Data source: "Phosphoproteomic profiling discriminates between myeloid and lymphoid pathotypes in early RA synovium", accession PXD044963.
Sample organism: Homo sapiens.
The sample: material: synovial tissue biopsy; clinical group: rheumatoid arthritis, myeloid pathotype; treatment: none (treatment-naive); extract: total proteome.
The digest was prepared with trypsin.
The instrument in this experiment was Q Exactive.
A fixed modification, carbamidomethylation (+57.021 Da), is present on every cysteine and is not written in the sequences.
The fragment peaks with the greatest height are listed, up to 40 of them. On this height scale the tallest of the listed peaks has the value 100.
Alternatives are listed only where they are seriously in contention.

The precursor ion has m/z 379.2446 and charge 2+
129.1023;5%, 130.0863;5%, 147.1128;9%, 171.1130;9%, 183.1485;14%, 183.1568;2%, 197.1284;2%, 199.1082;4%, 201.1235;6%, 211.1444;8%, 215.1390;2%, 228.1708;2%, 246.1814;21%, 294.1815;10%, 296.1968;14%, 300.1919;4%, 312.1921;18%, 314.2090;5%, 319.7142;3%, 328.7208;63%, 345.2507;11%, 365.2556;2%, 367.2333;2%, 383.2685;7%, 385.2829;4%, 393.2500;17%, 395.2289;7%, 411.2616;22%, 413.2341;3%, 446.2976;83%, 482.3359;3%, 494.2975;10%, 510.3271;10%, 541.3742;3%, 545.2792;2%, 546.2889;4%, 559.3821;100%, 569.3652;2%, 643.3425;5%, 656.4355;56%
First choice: TPITVVK (prob. 99%)
PTMs: none
Molecular formula: C35H64N8O10
Mass error: +0.1 ppm
Matched intensity: 90%
Bonds covered: 6 of 6
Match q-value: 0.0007
Neutral mass: 756.475 Da
Ion assignments: 129.1023 y1-H2O, 130.0863 y1-NH3, 147.1128 y1, 171.1130 a2, 183.1485 int. PI-CO, 199.1082 b2, 201.1235 int. TV, 211.1444 int. PI, 215.1390 y4-NH3^2+, 228.1708 y2-H2O, 246.1814 y2, 294.1815 b3-H2O, 296.1968 int. ITV-H2O, 300.1919 int. TVV, 312.1921 b3, 314.2090 int. ITV, 319.7142 y6-H2O^2+, 328.7208 y6^2+, 345.2507 y3, 395.2289 b4-H2O, 411.2616 int. PITV, 446.2976 y4, 494.2975 b5-H2O, 510.3271 int. PITVV, 541.3742 y5-H2O, 559.3821 y5, 656.4355 y6